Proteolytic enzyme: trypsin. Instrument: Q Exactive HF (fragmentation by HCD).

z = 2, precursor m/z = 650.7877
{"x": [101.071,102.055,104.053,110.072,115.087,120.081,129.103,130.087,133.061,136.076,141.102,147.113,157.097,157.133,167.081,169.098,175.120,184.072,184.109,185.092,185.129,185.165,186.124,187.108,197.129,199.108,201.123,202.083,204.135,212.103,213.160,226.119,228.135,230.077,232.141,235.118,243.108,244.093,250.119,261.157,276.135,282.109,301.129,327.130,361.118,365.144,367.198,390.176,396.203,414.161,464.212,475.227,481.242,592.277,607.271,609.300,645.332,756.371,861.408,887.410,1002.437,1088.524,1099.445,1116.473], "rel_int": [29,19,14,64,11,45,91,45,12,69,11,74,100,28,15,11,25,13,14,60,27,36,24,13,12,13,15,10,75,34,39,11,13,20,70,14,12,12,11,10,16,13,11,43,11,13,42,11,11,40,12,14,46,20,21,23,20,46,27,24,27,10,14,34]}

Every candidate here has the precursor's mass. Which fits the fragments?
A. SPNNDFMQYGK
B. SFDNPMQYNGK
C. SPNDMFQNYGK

Final answer: C, SPNDMFQNYGK. Matched b and y ion counts: 7 for A, 5 for B and 12 for C.

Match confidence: secure
Annotated peaks:
a2 157.097
y1-H2O 129.103
y2 204.135
y1 147.113
immonium Y 136.076
b2 185.092
y6 756.371
y4 481.242
immonium F 120.081
y1-NH3 130.087
PND internal 327.130
y3 367.198
b4 414.161
y9 1116.473
PN internal 212.103
immonium Q 101.071
y8 1002.437
y7 887.410
y2-H2O 186.124
y5 609.300
y10++ 607.271
ND internal 230.077
y5-NH3 592.277
FQ internal 276.135
b2-H2O 167.081
immonium M 104.053
PN-CO internal 184.109
y9-NH3 1099.445
b3-NH3 282.109
y2-NH3 187.108
y4-NH3 464.212
QN internal 243.108
FQN internal 390.176
NDM internal 361.118
ND-CO internal 202.083